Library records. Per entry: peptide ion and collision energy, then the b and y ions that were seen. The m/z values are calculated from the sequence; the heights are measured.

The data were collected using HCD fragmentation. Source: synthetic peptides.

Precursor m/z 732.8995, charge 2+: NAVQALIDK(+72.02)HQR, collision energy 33
175.119, int 48 = y1
186.087, int 48 = b2
285.156, int 100 = b3
440.236, int 12 = y3
484.251, int 15 = b5
526.796, int 7 = y8(2+)
581.814, int 8 = b10(2+)
640.353, int 52 = y4
640.359, int 52 = y10(2+)
710.420, int 16 = b7
755.379, int 39 = y5
868.464, int 58 = y6
981.548, int 64 = y7
1052.585, int 88 = y8
1162.621, int 10 = b10
1180.643, int 73 = y9
1279.712, int 19 = y10

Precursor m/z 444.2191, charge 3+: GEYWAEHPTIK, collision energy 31
147.113, int 100 = y1
187.071, int 46 = b2
229.652, int 5 = y4(2+)
260.197, int 4 = y2
298.182, int 6 = y5(2+)
361.245, int 2 = y3
362.703, int 2 = y6(2+)
398.222, int 21 = y7(2+)
437.180, int 1 = b7(2+)
458.297, int 29 = y4
491.261, int 20 = y8(2+)
536.214, int 1 = b4
572.793, int 10 = y9(2+)
592.772, int 1 = b10(2+)
595.356, int 11 = y5
607.251, int 1 = b5
724.399, int 9 = y6
795.436, int 44 = y7
981.515, int 8 = y8

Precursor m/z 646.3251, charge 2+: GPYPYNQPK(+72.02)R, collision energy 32
155.081, int 90 = b2
175.119, int 12 = y1
318.145, int 13 = b3
357.698, int 1 = y5(2+)
375.235, int 1 = y2
415.198, int 2 = b4
439.230, int 1 = y6(2+)
472.288, int 23 = y3
487.756, int 44 = y7(2+)
559.269, int 1 = b9(2+)
569.288, int 3 = y8(2+)
578.261, int 1 = b5
600.346, int 10 = y4
617.814, int 1 = y9(2+)
692.304, int 1 = b6
714.389, int 23 = y5
877.453, int 13 = y6
974.505, int 100 = y7
1117.531, int 1 = b9
1137.569, int 13 = y8

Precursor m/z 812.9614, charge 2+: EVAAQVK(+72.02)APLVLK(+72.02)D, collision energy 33
229.118, int 11 = b2
300.155, int 11 = b3
334.161, int 100 = y2
371.193, int 6 = b4
399.721, int 2 = b7(2+)
414.247, int 1 = y7(2+)
435.240, int 4 = b8(2+)
447.245, int 31 = y3
483.766, int 7 = b9(2+)
499.251, int 17 = b5
540.308, int 2 = b10(2+)
546.313, int 3 = y4
598.320, int 20 = b6
756.450, int 20 = y6
798.436, int 21 = b7
827.487, int 7 = y7
869.473, int 44 = b8
966.525, int 3 = b9
1079.609, int 10 = b10
1178.678, int 8 = b11
1291.762, int 3 = b12

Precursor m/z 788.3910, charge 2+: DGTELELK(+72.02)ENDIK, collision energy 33
147.113, int 46 = y1
173.056, int 12 = b2
260.197, int 38 = y2
274.103, int 30 = b3
375.224, int 10 = y3
403.146, int 30 = b4
466.258, int 4 = y7(2+)
489.267, int 38 = y4
516.230, int 7 = b5
544.261, int 8 = b9(2+)
601.283, int 4 = b10(2+)
618.309, int 56 = y5
645.273, int 10 = b6
702.367, int 4 = y11(2+)
818.425, int 81 = y6
931.509, int 96 = y7
1060.552, int 100 = y8
1173.636, int 73 = y9
1302.679, int 21 = y10

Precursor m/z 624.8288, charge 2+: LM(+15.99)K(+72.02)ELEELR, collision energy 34
175.119, int 17 = y1
261.127, int 14 = b2
288.203, int 24 = y2
417.246, int 11 = y3
461.243, int 6 = b3
494.769, int 4 = y7(2+)
546.288, int 17 = y4
568.287, int 8 = y8(2+)
590.285, int 3 = b4
659.372, int 37 = y5
788.415, int 44 = y6
832.412, int 1 = b6
961.455, int 1 = b7
988.531, int 100 = y7
1135.566, int 5 = y8

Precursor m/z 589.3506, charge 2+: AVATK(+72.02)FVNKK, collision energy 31
147.113, int 51 = y1
171.113, int 7 = b2
242.150, int 68 = b3
272.160, int 17 = b5(2+)
318.197, int 1 = y5(2+)
343.198, int 39 = b4
452.250, int 1 = b8(2+)
468.779, int 1 = y7(2+)
488.319, int 37 = y4
504.298, int 1 = y8(2+)
543.314, int 8 = b5
635.388, int 77 = y5
690.382, int 3 = b6
835.504, int 75 = y6
936.551, int 100 = y7
1031.588, int 1 = b9
1106.657, int 2 = y9

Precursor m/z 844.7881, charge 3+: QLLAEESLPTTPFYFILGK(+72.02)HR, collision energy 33
175.119, int 19 = y1
242.150, int 35 = b2
312.178, int 11 = y2
341.703, int 2 = y5(2+)
355.234, int 25 = b3
426.271, int 4 = b4
512.294, int 3 = y3
553.311, int 2 = y8(2+)
555.314, int 4 = b5
569.315, int 51 = y4
675.372, int 26 = y10(2+)
682.399, int 47 = y5
725.896, int 11 = y11(2+)
771.388, int 3 = b7
795.484, int 32 = y6
824.946, int 24 = y13(2+)
881.488, int 3 = y14(2+)
884.472, int 6 = b8
942.552, int 46 = y7
1105.615, int 28 = y8
1252.684, int 11 = y9
1349.736, int 100 = y10
1450.784, int 11 = y11
1551.832, int 11 = y12
1648.885, int 44 = y13

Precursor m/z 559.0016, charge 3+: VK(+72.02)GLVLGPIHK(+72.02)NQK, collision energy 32
147.113, int 49 = y1
275.171, int 38 = y2
285.186, int 1 = b5(2+)
295.169, int 1 = y4(2+)
300.192, int 82 = b2
341.729, int 2 = b6(2+)
363.698, int 21 = y5(2+)
370.239, int 3 = b7(2+)
389.214, int 27 = y3
420.240, int 4 = y6(2+)
468.767, int 33 = y7(2+)
470.297, int 47 = b4
497.277, int 64 = y8(2+)
543.837, int 1 = b10(2+)
553.819, int 73 = y9(2+)
569.366, int 21 = b5
589.330, int 34 = y4
603.354, int 53 = y10(2+)
643.895, int 1 = b11(2+)
659.896, int 9 = y11(2+)
682.450, int 2 = b6
688.406, int 100 = y12(2+)
726.389, int 55 = y5
739.471, int 8 = b7
788.464, int 27 = y13(2+)
836.524, int 1 = b8
839.473, int 6 = y6
936.526, int 46 = y7
949.608, int 1 = b9
993.548, int 86 = y8
1086.667, int 1 = b10
1106.632, int 42 = y9
1205.700, int 7 = y10
1400.826, int 1 = b12

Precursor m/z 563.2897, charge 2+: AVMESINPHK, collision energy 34
147.113, int 16 = y1
171.113, int 53 = b2
284.172, int 20 = y2
302.153, int 4 = b3
381.224, int 66 = y3
431.196, int 3 = b4
478.237, int 26 = y8(2+)
495.267, int 22 = y4
608.352, int 16 = y5
695.383, int 82 = y6
824.426, int 73 = y7
955.467, int 100 = y8

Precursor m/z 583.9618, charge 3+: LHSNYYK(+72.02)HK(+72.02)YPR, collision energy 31
175.119, int 88 = y1
251.150, int 100 = b2
272.172, int 50 = y2
338.182, int 7 = b3
386.709, int 33 = y5(2+)
435.235, int 37 = y3
486.767, int 21 = y6(2+)
558.267, int 1 = b8(2+)
568.298, int 27 = y7(2+)
615.289, int 10 = b5
635.351, int 74 = y4
649.830, int 4 = y8(2+)
706.852, int 11 = y9(2+)
750.367, int 91 = y10(2+)
772.410, int 56 = y5
778.352, int 10 = b6
818.897, int 2 = y11(2+)
972.526, int 26 = y6
978.468, int 13 = b7
1135.589, int 21 = y7

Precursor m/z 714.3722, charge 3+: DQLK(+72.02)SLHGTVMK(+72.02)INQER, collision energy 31
175.119, int 59 = y1
244.093, int 100 = b2
304.162, int 5 = y2
330.177, int 9 = y5(2+)
357.177, int 41 = b3
432.220, int 8 = y3
546.263, int 46 = y4
624.324, int 2 = y10(2+)
659.347, int 49 = y5
692.854, int 9 = y11(2+)
749.396, int 7 = y12(2+)
792.912, int 17 = y13(2+)
859.463, int 30 = y6
892.970, int 43 = y14(2+)
894.468, int 73 = b7
949.512, int 36 = y15(2+)
951.489, int 6 = b8
990.504, int 21 = y7
1052.537, int 44 = b9
1089.572, int 5 = y8
1151.605, int 7 = b10
1190.620, int 1 = y9
1247.641, int 22 = y10
1282.646, int 3 = b11
1384.700, int 5 = y11
1482.762, int 2 = b12
1584.816, int 1 = y13

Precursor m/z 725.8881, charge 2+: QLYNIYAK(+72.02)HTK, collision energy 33
147.113, int 18 = y1
242.150, int 29 = b2
248.160, int 16 = y2
385.219, int 46 = y3
405.213, int 21 = b3
519.256, int 5 = b4
585.336, int 29 = y4
656.373, int 42 = y5
819.436, int 100 = y6
932.520, int 30 = y7
1046.563, int 40 = y8
1209.626, int 54 = y9
1322.710, int 6 = y10

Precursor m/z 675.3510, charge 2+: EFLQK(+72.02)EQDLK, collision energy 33
147.113, int 100 = y1
260.197, int 42 = y2
277.118, int 32 = b2
375.224, int 16 = y3
503.282, int 16 = y4
632.325, int 18 = y5
832.441, int 37 = y6
960.500, int 12 = y7